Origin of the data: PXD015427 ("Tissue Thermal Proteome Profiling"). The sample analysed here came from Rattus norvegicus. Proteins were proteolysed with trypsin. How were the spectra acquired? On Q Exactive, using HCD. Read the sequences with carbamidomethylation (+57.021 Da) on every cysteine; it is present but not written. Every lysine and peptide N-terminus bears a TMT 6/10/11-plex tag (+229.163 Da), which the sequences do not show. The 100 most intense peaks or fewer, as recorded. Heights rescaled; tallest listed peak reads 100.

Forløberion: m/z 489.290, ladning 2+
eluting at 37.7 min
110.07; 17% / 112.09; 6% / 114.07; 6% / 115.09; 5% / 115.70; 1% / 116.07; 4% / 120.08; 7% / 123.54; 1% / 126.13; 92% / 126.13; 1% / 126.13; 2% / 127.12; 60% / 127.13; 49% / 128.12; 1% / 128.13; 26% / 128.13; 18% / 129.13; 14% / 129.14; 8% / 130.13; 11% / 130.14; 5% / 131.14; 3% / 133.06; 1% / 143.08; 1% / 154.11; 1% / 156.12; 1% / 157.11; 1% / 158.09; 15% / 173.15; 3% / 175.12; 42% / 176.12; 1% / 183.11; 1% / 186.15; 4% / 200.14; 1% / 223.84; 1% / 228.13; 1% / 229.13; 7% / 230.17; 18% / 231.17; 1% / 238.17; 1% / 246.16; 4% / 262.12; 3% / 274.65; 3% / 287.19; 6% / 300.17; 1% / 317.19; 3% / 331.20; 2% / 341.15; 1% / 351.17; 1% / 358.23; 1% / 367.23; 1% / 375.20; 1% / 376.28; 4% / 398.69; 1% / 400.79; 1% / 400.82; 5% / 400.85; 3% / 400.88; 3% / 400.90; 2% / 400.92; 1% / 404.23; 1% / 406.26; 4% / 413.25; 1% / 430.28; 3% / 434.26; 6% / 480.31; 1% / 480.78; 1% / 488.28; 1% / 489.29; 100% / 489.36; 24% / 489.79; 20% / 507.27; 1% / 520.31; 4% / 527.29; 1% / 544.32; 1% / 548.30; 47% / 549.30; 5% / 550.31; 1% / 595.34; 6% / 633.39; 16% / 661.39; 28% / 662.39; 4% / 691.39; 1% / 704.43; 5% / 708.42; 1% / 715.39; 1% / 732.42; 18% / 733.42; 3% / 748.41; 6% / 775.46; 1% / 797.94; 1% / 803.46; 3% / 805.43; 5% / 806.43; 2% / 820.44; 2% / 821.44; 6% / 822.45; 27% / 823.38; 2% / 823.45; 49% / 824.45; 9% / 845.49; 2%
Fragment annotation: 112.09 = Imm-R-NH3 | 115.09 = int(AA-CO) | 120.08 = Imm-F | 126.13 = reporter | 126.13 = reporter | 126.13 = reporter | 127.12 = reporter | 127.13 = reporter | 128.12 = reporter | 128.13 = reporter | 128.13 = reporter | 129.13 = reporter | 129.14 = reporter | 130.13 = reporter | 130.14 = reporter | 131.14 = reporter | 143.08 = int(AA) | 157.11 = y_1-H2O | 158.09 = y_1-NH3 | 175.12 = y_1 | 176.12 = y_1 isotope | 200.14 = int(NL-CO) | 228.13 = int(NL) | 229.13 = y_2-NH3 | 230.17 = tag ion | 231.17 = tag ion isotope | 246.16 = y_2 | 262.12 = int(FN) | 287.19 = b_1 | 300.17 = y_3-NH3 | 317.19 = y_3 | 375.20 = int(FNL) | 406.26 = a_2 | 413.25 = y_4-NH3 | 430.28 = y_4 | 434.26 = b_2 | 480.78 = precursor-NH3++ | 489.29 = precursor++ | 489.79 = precursor++ isotope | 520.31 = a_3 | 527.29 = y_5-NH3 | 544.32 = y_5 | 548.30 = b_3 | 549.30 = b_3 isotope | 550.31 = b_3 2nd isotope | 633.39 = a_4 | 661.39 = b_4 | 662.39 = b_4 isotope | 691.39 = y_6 | 704.43 = a_5 | 715.39 = b_5-NH3 | 732.42 = b_5 | 775.46 = a_6 | 803.46 = b_6
Interpretation: GFNLAAR
Estimated confidence: near certain, 99%
Molecular formula: C41[13C]4H73N12[15N]O11
Theoretical neutral mass: 976.5657 Da
Matched intensity: 76%
Bonds covered: 6 of 6
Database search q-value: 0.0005
Protein: Ganglioside-induced differentiation-associated-protein 2 (Gdap2, Q66H63)
Precursor neutral mass: 976.565 Da
Order not fixed by the main ion series: none